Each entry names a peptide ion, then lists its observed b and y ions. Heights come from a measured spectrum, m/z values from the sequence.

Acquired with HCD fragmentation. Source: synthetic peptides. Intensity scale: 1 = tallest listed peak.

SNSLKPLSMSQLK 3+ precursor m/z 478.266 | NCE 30
147.113   0.220 = y1
202.082   0.390 = b2
260.197   0.140 = y2
289.114   0.060 = b3
303.668   0.050 = y5 2+
347.184   0.030 = y6 2+
388.255   0.030 = y3
402.198   0.020 = b4
452.252   0.130 = y8 2+
475.287   0.590 = y4
516.299   0.230 = y9 2+
587.300   0.080 = b11 2+
606.328   0.350 = y5
616.358   0.220 = y11 2+
673.379   0.050 = y12 2+
693.360   0.540 = y6
740.430   0.030 = b7
806.444   0.040 = y7
827.462   0.050 = b8
903.497   1.000 = y8
1031.592   0.060 = y9

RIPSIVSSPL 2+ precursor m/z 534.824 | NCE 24
132.102   0.010 = y1
229.155   1.000 = y2
270.192   0.040 = b2
316.187   0.110 = y3
333.719   0.040 = b6 2+
377.235   0.010 = b7 2+
403.219   0.030 = y4
502.287   0.020 = y5
567.361   0.080 = b5
666.430   0.180 = b6
753.462   0.110 = b7
799.456   0.020 = y8
840.494   0.780 = b8

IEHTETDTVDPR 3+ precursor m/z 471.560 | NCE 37
175.119   0.120 = y1
272.172   1.000 = y2
380.193   0.060 = b3
387.199   0.020 = y3
481.241   0.030 = b4
486.267   0.020 = y4
587.315   0.020 = y5
610.283   0.030 = b5
711.331   0.010 = b6
826.358   0.030 = b7

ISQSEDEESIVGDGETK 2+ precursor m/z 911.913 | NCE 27
147.113   0.040 = y1
201.123   0.070 = b2
248.160   0.140 = y2
329.182   0.060 = b3
377.203   0.020 = y3
416.214   0.100 = b4
434.225   0.300 = y4
545.257   0.050 = b5
549.251   0.100 = y5
606.273   1.000 = y6
660.284   0.070 = b6
705.341   0.700 = y7
789.326   0.050 = b7
811.855   0.150 = y15 2+
818.425   0.180 = y8
855.371   0.120 = y16 2+
905.457   0.440 = y9
918.369   0.070 = b8
1005.401   0.050 = b9
1034.500   0.280 = y10
1118.485   0.030 = b10
1163.543   0.180 = y11
1217.553   0.050 = b11
1278.570   0.410 = y12
1389.602   0.050 = b13
1407.612   0.210 = y13
1494.644   0.440 = y14
1622.703   0.030 = y15
1709.735   0.030 = y16

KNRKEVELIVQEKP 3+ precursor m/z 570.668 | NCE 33
116.071   0.716 = y1
244.166   0.179 = y2
264.174   0.015 = b4 2+
300.671   0.030 = y5 2+
328.696   0.060 = b5 2+
373.208   0.030 = y3
378.230   0.119 = b6 2+
399.246   0.030 = b3
442.751   0.284 = b7 2+
499.293   0.672 = b8 2+
501.267   0.075 = y4
527.341   0.030 = b4
555.835   1.000 = b9 2+
600.335   0.224 = y5
605.369   0.761 = b10 2+
656.384   0.060 = b5
669.399   0.567 = b11 2+
713.419   0.119 = y6
733.920   0.791 = b12 2+
734.430   0.567 = y12 2+
755.452   0.060 = b6
791.452   0.030 = y13 2+
797.967   0.179 = b13 2+
826.503   0.060 = y7
884.495   0.105 = b7
955.546   0.030 = y8
997.579   0.105 = b8
1110.663   0.134 = b9
1209.731   0.105 = b10
1337.790   0.045 = b11
1466.833   0.030 = b12

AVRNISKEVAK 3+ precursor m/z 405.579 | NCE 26
147.113   0.780 = y1
171.113   0.170 = b2
218.150   0.450 = y2
287.682   0.150 = y5 2+
317.218   0.250 = y3
321.190   0.130 = b6 2+
331.198   0.160 = y6 2+
385.238   0.090 = b7 2+
441.257   1.000 = b4
446.261   0.710 = y4
449.759   0.750 = b8 2+
499.293   0.470 = b9 2+
522.812   0.400 = y9 2+
534.812   0.490 = b10 2+
554.341   0.740 = b5
572.346   0.190 = y10 2+
574.356   0.580 = y5
641.373   0.740 = b6
661.388   0.580 = y6
769.468   0.150 = b7
898.510   0.140 = b8

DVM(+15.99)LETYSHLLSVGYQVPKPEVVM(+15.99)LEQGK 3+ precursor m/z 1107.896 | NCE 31
204.134   0.333 = y2
215.103   0.296 = b2
332.193   0.407 = y3
362.138   1.000 = b3
461.235   0.222 = y4
475.222   0.296 = b4
573.297   0.259 = y10 2+
574.320   0.222 = y5
604.265   0.148 = b5
685.871   0.296 = y12 2+
703.337   0.111 = b12 2+
721.355   0.222 = y6
735.405   0.111 = y13 2+
959.011   0.111 = y17 2+
1002.527   0.222 = y18 2+
1092.467   0.148 = b9
1145.587   0.963 = y10
1184.141   0.296 = y21 2+
1205.551   0.259 = b10
1227.657   0.185 = y22 2+
1273.682   0.185 = y11
1318.635   0.333 = b11
1359.712   0.259 = y24 2+
1370.735   0.963 = y12
1469.803   0.111 = y13
1561.757   0.185 = b14

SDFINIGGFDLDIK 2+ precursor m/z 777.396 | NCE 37
147.113   0.270 = y1
203.066   0.440 = b2
260.197   0.550 = y2
350.135   1.000 = b3
375.224   0.320 = y3
463.219   0.150 = b4
488.308   0.310 = y4
577.262   0.140 = b5
603.335   0.190 = y5
690.346   0.100 = b6
750.403   0.070 = y6
807.425   0.180 = y7
864.446   0.700 = y8
977.530   0.170 = y9
1091.573   0.220 = y10
1204.657   0.040 = y11

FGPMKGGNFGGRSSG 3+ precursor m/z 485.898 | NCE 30
163.071   0.010 = y2
205.097   0.300 = b2
260.627   0.040 = y6 2+
302.150   0.040 = b3
334.162   0.130 = y7 2+
395.189   0.020 = b8 2+
406.204   0.030 = y4
433.190   0.020 = b4
463.226   0.230 = y5
512.252   0.460 = y11 2+
520.247   1.000 = y6
561.285   0.020 = b5
577.772   0.270 = y12 2+
626.299   0.610 = y13 2+
647.311   0.030 = b13 2+
654.809   0.880 = y14 2+
667.316   0.200 = y7
675.328   0.030 = b7
781.359   0.020 = y8
789.371   0.110 = b8
838.380   0.060 = y9
895.402   0.320 = y10
1023.497   0.090 = y11
1154.537   0.040 = y12

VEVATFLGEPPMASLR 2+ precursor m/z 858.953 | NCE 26
175.119   0.020 = y1
229.118   0.130 = b2
288.203   0.010 = y2
328.187   0.110 = b3
375.235   0.030 = y3
399.224   0.070 = b4
446.272   0.040 = y4
500.271   0.040 = b5
609.321   0.010 = y11 2+
647.340   0.100 = b6
674.365   0.020 = y6
760.424   0.090 = b7
771.418   1.000 = y7
817.445   0.040 = b8
900.461   0.160 = y8
946.488   0.080 = b9
957.482   0.930 = y9
1070.566   0.450 = y10
1217.635   0.270 = y11
1318.682   0.210 = y12
1389.719   0.100 = y13
1488.788   0.030 = y14

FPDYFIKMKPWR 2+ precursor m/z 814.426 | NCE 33
175.119   0.330 = y1
245.128   0.090 = b2
360.155   0.330 = b3
458.251   0.560 = y3
479.786   0.080 = y7 2+
523.219   0.540 = b4
586.346   0.330 = y4
634.852   0.480 = y9 2+
670.287   0.120 = b5
692.366   0.180 = y10 2+
717.386   0.620 = y5
740.892   0.960 = y11 2+
783.371   0.110 = b6
845.481   1.000 = y6
958.565   0.650 = y7
1105.634   0.600 = y8
1268.697   0.390 = y9
1383.724   0.470 = y10
1480.777   0.080 = y11

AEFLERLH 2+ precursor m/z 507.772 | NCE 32
156.077   0.350 = y1
201.087   0.540 = b2
269.161   0.060 = y2
334.198   0.080 = y5 2+
348.155   0.160 = b3
407.732   0.460 = y6 2+
425.262   0.120 = y3
472.253   0.090 = y7 2+
554.305   0.550 = y4
667.389   0.710 = y5
746.383   0.160 = b6
814.457   1.000 = y6
859.467   0.110 = b7
943.500   0.070 = y7

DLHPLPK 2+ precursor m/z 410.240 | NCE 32
147.113   0.140 = y1
229.118   0.020 = b2
244.166   1.000 = y2
296.184   0.240 = y5 2+
352.726   0.030 = y6 2+
357.250   0.090 = y3
366.177   0.490 = b3
454.302   0.350 = y4
463.230   0.090 = b4
576.314   0.190 = b5
591.361   0.070 = y5

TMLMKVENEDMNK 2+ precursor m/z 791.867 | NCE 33
147.113   0.170 = y1
233.095   1.000 = b2
261.156   0.270 = y2
346.180   0.650 = b3
392.196   0.210 = y3
477.220   0.060 = b4
507.223   0.140 = y4
553.761   0.160 = y9 2+
619.281   0.100 = y10 2+
636.266   0.050 = y5
675.823   0.120 = y11 2+
704.383   0.190 = b6
741.344   0.070 = y12 2+
750.309   0.140 = y6
833.426   0.070 = b7
879.351   0.320 = y7
978.420   0.520 = y8
1076.511   0.050 = b9
1106.515   0.440 = y9
1191.538   0.090 = b10
1237.555   0.370 = y10
1322.579   0.040 = b11
1350.639   0.200 = y11